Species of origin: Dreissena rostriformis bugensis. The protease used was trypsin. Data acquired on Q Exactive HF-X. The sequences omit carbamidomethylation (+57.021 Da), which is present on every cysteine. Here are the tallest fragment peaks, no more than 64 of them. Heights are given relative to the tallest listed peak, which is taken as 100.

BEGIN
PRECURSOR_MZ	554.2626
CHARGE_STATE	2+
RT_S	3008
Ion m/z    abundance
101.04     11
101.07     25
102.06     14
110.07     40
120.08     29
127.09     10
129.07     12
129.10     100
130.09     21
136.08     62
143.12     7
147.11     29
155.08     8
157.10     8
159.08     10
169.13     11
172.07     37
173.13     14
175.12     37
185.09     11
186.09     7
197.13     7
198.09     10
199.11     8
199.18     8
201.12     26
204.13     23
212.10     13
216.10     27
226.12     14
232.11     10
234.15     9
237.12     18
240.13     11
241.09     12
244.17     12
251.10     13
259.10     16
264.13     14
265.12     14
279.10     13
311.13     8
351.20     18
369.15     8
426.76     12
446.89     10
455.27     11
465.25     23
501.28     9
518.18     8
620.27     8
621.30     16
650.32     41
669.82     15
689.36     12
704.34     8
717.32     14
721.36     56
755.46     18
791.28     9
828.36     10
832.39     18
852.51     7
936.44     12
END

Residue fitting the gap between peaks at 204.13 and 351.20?
The gap equals 147.07 and corresponds to phenylalanine (F), which has a residue mass of 147.07.

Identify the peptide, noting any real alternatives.
(carb)-GASQAGQNFGK (prob. 90%)

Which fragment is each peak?
y1-H2O at 129.10 | y7 at 721.36 | y6 at 650.32 | b2 at 172.07 | imm F at 120.08 | y1 at 147.11 | imm Q at 101.07 | y4 at 465.25 | y2 at 204.13 | y1-NH3 at 130.09 | y3 at 351.20 | y8-NH3 at 832.39 | b3 at 259.10 | b3-H2O at 241.09 | y9 at 936.44 | b1 at 101.04 | y7-NH3 at 704.34 | b4-H2O at 369.15

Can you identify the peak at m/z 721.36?
m/z: 721.36 | Ion: y7 | Description: the last 7 residues (AGQNFGK), charge 1+

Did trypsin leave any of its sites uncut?
The peptide contains none.

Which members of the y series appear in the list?
y1, y2, y3, y4, y6, y7 and y9.

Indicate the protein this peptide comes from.
Transgelin (DPMN_050046, A0A9D4CG07, Dreissena polymorpha), residues 176 to 186.